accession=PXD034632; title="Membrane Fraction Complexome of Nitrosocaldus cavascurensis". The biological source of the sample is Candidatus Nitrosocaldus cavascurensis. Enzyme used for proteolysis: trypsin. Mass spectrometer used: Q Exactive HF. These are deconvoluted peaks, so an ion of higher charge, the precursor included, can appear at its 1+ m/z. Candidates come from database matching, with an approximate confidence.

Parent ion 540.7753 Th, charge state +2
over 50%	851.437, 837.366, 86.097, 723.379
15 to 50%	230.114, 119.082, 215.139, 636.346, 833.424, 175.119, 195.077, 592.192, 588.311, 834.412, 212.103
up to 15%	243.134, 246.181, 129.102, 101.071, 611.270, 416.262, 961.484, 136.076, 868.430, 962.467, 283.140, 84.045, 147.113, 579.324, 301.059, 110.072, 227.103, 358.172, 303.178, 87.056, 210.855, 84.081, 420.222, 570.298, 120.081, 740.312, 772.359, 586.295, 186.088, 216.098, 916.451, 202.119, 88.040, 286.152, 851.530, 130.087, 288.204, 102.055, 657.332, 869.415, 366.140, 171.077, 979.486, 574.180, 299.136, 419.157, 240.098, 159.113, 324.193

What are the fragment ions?
  851.44 y7
  86.10 L/I immonium
  723.38 y6
  230.11 b2
  636.35 y5
  833.42 y7-H2O
  175.12 y1
  834.41 y7-NH3
  212.10 b2-H2O
  101.07 Q immonium
  416.26 y3
  961.48 y8-H2O
  136.08 Y immonium
  962.47 y8-NH3
  84.05 Q-NH3 immonium
  579.32 y4
  358.17 b3
  303.18 y2
  216.10 QS internal
  202.12 a2
  286.15 y2-NH3

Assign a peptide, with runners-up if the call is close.
#1 TQQSGYLQR (prob. 99%)

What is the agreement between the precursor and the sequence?
Calculated m/z 540.7753 implies an error of +0.1 ppm.

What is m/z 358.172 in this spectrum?
That's b3 at m/z 358.172, in other words the first 3 residues (TQQ), charge 1+.

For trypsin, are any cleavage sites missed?
There are none.

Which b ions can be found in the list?
b2 and b3.